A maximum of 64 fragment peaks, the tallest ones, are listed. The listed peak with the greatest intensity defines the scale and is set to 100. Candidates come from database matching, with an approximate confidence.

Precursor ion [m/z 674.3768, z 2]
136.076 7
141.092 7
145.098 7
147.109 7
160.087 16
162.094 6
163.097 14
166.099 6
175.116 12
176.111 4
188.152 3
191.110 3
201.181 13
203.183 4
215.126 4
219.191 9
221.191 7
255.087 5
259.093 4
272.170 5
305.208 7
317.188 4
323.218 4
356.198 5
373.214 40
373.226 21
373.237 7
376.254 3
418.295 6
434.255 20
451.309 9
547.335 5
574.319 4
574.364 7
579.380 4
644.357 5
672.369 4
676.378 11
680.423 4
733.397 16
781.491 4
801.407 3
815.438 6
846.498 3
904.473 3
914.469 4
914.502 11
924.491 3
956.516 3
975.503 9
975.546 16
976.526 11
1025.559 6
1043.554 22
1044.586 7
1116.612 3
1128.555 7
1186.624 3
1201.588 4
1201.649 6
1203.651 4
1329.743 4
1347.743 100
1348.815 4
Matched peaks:
175.116,y1+ +R
373.214,y3+ +PT
672.369,y6+ +AID
801.407,y7+ +E
914.502,y8+ +L
434.255,b1+ +[+304.2054]-E
547.335,b2+ +L
676.378,b3+ +E
975.546,b6+ +AID
356.198,y3-NH3+
1347.743,precursor+
Interpretation: [+304.2054]-ELEAIDPTR
Confidence: fairly high
Modifications: an iTRAQ 8-plex tag on the N-terminus
Chemical formula: C51[13C]7H98N15[15N]O20
Precursor mass error: +3.1 ppm
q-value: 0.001
Precursor neutral mass: 1346.739 Da
Order not fixed by the main ion series: A4-D6, P7-T8

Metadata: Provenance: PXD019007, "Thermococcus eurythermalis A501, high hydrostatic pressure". Sample source (organism): Thermococcus eurythermalis. Recorded for this sample: strain: A501; material: cells; medium: Thermococcales rich medium; genome: CP008887-CP008888. Protein digestion was performed with trypsin. MS used: TripleTOF 5600.